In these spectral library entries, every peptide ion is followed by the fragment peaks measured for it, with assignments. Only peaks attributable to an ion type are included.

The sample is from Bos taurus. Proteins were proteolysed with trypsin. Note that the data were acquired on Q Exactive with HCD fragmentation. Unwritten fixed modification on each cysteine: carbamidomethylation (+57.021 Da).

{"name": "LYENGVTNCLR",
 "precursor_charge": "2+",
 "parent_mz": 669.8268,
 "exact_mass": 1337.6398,
 "ms2": [[249.16, 100, "a2"], [663.32, 91, "y5"], [1062.50, 81, "y9"], [933.46, 63, "y8"], [175.12, 61, "y1"], [819.42, 49, "y7"], [277.15, 39, "b2"], [1045.48, 26, "y9-NH3"], [562.28, 20, "y4"], [762.40, 20, "y6"], [288.20, 15, "y2"]]}
P(correct): 99%